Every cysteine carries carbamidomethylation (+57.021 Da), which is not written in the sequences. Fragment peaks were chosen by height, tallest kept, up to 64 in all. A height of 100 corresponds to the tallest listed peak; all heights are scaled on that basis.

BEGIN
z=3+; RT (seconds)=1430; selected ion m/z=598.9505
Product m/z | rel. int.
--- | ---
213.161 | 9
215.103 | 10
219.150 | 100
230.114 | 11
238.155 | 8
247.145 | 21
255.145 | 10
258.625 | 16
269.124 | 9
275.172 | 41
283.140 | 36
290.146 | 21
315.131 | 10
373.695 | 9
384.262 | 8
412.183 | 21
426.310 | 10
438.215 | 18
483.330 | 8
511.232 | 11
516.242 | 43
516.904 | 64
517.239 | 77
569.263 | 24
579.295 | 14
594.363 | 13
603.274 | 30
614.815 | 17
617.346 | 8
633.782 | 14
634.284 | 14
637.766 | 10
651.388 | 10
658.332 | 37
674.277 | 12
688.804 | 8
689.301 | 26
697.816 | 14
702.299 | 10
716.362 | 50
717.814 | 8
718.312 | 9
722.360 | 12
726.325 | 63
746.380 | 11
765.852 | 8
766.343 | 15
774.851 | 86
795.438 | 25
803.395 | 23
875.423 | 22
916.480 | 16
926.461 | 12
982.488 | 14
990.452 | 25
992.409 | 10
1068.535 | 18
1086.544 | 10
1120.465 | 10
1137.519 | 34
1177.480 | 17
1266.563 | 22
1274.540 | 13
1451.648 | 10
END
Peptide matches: {"FVPGQEFDEERADGAK": "almost certain"}
Mods: none; Calculated mass: 1793.8220 Da; Precursor mass error: +4.2 ppm; Cleavages seen: 9 of 15; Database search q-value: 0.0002; Species: Galleria mellonella; Neutral mass: 1793.830 Da; Residues whose order the peaks leave open: F1-V2, E10-D13, G14-K16
Ion assignments: {"y3 +GAK": 275.172, "y7": 746.380, "y7(2+)": 373.695, "y8 +E": 875.423, "y8(2+)": 438.215, "y9 +D": 990.452, "y10 +F": 1137.519, "y10(2+)": 569.263, "y11 +E": 1266.563, "y11(2+)": 633.782, "y12(2+) +Q": 697.816, "y13 +G": 1451.648, "y13(2+)": 726.325, "y14(2+) +P": 774.851, "y14(3+)": 516.904, "b2 +FV": 247.145, "y12-H2O(2+)": 688.804, "y12-NH3(2+)": 689.301, "y13-NH3(2+)": 717.814, "y14-H2O(2+)": 765.852, "y14-NH3(2+)": 766.343, "a2": 219.150, "PGQ internal": 283.140, "GQE internal": 315.131, "PGQE internal": 412.183, "PGQEFD internal": 674.277, "y14(3+) isotope": 517.239, "y11(2+) isotope": 634.284, "y13-NH3(2+) isotope": 718.312}

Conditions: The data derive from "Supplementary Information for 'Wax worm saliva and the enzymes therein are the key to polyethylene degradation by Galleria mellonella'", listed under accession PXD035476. The sample is from Galleria mellonella. Conditions of this sample: material: saliva; time: larva; medium: beeswax. Enzyme: trypsin. Data were collected on Q Exactive HF.